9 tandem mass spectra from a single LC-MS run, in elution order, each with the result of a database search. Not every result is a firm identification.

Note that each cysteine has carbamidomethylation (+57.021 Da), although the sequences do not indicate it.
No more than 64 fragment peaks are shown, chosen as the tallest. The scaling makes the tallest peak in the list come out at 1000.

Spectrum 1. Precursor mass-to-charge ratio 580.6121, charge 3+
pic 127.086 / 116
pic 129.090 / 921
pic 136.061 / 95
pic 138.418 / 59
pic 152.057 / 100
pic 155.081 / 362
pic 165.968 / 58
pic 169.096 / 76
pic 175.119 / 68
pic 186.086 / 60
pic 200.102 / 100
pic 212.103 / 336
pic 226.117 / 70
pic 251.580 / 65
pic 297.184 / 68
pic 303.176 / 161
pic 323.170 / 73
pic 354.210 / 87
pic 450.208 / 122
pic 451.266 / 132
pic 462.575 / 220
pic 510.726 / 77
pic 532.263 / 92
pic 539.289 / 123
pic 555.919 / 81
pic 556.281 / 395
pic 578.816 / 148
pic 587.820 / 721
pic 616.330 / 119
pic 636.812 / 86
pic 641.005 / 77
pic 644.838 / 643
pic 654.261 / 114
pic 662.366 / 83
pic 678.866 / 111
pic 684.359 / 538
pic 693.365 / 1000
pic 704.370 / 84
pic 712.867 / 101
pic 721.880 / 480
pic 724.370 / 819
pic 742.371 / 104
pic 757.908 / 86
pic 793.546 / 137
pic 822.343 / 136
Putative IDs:
  AGAGPGGPPQKPAPSS[+79.9663]QR (tentative, 60%)
  AGAGPGGPPQKPAPS[+79.9663]SQR (tentative, 40%)
The site of the modification is ambiguous.
Marked peaks for the leading candidate: y1+ (175.119), y2+ (303.176), y5+ (654.261), y7+ (822.343), y11++ (636.812), b3+ (200.102), y5-H3PO4+ (556.281), y7-H3PO4+ (724.370), y10-H3PO4++ (539.289), y11-H3PO4++ (587.820), y12-H3PO4++ (616.330), y13-H3PO4++ (644.838), y14-H3PO4++ (693.365), y15-H3PO4++ (721.880), b7-H2O+ (450.208), internal-GP-CO (127.086), internal-GP (155.081), internal-PA (169.096), internal-GAG (186.086), internal-GPG (212.103), internal-PQ (226.117), internal-PPQ (323.170), internal-PQK (354.210), internal-PPQK (451.266)

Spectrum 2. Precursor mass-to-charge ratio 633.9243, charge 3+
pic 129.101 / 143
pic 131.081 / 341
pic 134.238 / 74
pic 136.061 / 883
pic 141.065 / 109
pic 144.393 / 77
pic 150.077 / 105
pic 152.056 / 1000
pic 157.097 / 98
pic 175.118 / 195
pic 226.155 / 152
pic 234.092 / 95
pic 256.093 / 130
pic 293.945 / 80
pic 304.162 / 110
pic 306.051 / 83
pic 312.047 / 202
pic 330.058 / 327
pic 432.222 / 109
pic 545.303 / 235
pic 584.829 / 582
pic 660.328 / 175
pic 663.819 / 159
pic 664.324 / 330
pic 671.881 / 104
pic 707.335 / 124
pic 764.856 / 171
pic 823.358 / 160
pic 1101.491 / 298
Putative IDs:
  GTDDSPKDS[+79.9663]QEDLQER (good, 95%)
Marked peaks: y1+ (175.118), y2+ (304.162), y3+ (432.222), y4+ (545.303), y5+ (660.328), y9-H3PO4+ (1101.491), y11-H3PO4++ (663.819), y12-H3PO4++ (707.335), y13-H3PO4++ (764.856), b2-H2O+ (141.065), b3-H2O+ (256.093), a2+ (131.081)

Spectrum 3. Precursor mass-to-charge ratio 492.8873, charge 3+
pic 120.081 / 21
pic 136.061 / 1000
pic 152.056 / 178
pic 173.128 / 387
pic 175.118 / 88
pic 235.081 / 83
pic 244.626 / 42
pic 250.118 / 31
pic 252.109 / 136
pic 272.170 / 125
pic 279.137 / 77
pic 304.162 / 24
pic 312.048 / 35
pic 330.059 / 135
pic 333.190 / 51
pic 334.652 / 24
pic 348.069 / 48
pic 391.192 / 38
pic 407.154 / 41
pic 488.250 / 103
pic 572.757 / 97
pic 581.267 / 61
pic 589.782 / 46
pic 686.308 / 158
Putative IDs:
  SINHQIES[+79.9663]PSER (firm, 99%)
Marked peaks: y1+ (175.118), y2+ (304.162), y3+ (391.192), y4+ (488.250), y4++ (244.626), y5-H3PO4++ (279.137), y6-H3PO4+ (686.308), y10-H3PO4++ (589.782), a2+ (173.128)

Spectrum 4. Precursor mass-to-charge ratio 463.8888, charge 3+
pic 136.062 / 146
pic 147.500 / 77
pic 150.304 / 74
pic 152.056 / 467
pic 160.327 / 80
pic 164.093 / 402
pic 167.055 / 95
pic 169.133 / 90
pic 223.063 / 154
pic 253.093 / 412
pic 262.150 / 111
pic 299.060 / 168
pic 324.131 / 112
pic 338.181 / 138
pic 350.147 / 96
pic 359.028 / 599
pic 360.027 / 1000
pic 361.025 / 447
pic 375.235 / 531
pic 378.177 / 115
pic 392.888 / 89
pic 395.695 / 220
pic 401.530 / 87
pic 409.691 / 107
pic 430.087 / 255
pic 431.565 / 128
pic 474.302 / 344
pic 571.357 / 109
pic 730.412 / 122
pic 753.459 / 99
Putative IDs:
  DHASQLS[+79.9663]PVLSR (good, 90%)
  DHAS[+79.9663]QLSPVLSR (speculative, 10%)
The site of the modification is ambiguous.
Marked peaks for the leading candidate: y2+ (262.150), y3+ (375.235), y4+ (474.302), y5+ (571.357), b2+ (253.093), b3+ (324.131), y7-H3PO4+ (753.459), b8-H3PO4++ (409.691)

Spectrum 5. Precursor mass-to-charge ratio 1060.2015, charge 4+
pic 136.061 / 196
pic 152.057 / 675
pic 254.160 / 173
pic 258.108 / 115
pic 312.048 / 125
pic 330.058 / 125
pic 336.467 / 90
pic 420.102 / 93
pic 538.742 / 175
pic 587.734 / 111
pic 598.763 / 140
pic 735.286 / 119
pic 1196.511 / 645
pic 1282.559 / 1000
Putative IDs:
  RPAS[+79.9663]QDFEYLQEEPGGGNEASNAIDSGAAPSAPDHESDNK (tentative, 55%)
Marked peaks: y11+ (1196.511), y11++ (598.763), b2+ (254.160), b6+ (735.286), b9++ (587.734), b9-H3PO4++ (538.742)

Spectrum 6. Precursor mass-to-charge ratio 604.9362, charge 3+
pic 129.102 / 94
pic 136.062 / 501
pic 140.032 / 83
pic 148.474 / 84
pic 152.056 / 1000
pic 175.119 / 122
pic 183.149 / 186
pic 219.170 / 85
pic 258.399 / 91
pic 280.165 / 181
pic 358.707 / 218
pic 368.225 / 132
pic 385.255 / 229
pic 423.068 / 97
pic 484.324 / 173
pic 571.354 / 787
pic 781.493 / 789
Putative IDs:
  S[+79.9663]QSSSNCSNPISVPLR (tentative, 40%)
  SQS[+79.9663]SSNCSNPISVPLR (speculative, 15%)
  SQSS[+79.9663]SNCSNPISVPLR (speculative, 10%)
  SQSSS[+79.9663]NCSNPISVPLR (speculative, 10%)
The site of the modification is ambiguous.
Marked peaks for the leading candidate: y1+ (175.119), y3+ (385.255), y4+ (484.324), y5+ (571.354), y7+ (781.493), y3-NH3+ (368.225)

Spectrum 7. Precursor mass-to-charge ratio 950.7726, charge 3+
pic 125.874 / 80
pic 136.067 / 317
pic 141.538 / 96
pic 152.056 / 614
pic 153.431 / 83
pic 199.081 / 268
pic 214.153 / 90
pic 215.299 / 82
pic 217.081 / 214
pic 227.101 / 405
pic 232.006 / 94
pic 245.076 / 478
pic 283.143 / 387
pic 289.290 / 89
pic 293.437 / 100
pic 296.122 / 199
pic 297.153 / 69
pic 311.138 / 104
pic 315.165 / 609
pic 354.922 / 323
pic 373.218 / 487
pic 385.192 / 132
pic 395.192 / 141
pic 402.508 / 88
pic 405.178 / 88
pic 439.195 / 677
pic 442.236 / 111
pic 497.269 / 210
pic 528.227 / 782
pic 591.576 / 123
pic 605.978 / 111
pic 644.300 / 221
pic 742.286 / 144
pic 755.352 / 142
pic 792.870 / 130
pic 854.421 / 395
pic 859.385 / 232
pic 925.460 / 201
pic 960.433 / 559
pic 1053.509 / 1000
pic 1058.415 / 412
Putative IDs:
  APSAGLEEVAQPESVDVITSQSDS[+79.9663]PTR (good, 85%)
Marked peaks: y3+ (373.218), y9+ (1058.415), b6+ (497.269), b8+ (755.352), b9+ (854.421), b10+ (925.460), b11+ (1053.509), y4-H3PO4+ (442.236), y6-H3PO4+ (644.300), y8-H3PO4+ (859.385), y9-H3PO4+ (960.433), internal-AQP (297.153), internal-PESVD (528.227)

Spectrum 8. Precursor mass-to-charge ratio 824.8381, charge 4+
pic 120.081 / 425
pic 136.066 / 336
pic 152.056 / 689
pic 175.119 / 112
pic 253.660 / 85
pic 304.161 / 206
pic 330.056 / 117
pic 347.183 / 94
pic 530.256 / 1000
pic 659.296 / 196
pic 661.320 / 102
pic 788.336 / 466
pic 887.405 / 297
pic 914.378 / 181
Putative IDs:
  YQDEVFGGFVTEPQEES[+79.9663]EEEVEEPEER (speculative, 25%)
  YQDEVFGGFVT[+79.9663]EPQEESEEEVEEPEER (speculative, 15%)
  Y[+79.9663]QDEVFGGFVTEPQEESEEEVEEPEER (speculative, 15%)
The site of the modification is ambiguous.
Marked peaks for the leading candidate: y1+ (175.119), y2+ (304.161), y4+ (530.256), y5+ (659.296), y6+ (788.336), y7+ (887.405), Imm-F (120.081)

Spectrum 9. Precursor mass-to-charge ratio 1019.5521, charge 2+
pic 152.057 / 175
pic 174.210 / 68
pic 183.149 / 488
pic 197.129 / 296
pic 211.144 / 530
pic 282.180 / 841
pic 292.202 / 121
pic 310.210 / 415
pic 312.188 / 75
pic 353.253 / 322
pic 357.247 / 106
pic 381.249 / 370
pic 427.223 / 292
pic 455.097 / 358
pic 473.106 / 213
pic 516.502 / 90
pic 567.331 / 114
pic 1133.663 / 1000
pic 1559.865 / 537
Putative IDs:
  VPLAPITDPQQLQLS[+79.9663]PLK (good, 90%)
Marked peaks: y3+ (357.247), b2+ (197.129), b3+ (310.210), b4+ (381.249), y10-H3PO4+ (1133.663), y10-H3PO4++ (567.331), y14-H3PO4+ (1559.865), b3-H2O+ (292.202), a4+ (353.253), internal-PL-CO (183.149), internal-PL (211.144), internal-PLA (282.180)

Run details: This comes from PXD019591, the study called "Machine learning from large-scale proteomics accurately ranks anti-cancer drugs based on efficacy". In terms of species, the sample is from Homo sapiens. Proteomic and phosphoproteomic profiling of a panel of AML, esophageal and hepatocellular carcinoma cell lines, each grown in three independent cultures, to train a machine learning model that ranks anti-cancer drugs by efficacy. Runs are basal profiles without drug treatment. Digestion was done with trypsin. Instrument used: Q Exactive Plus.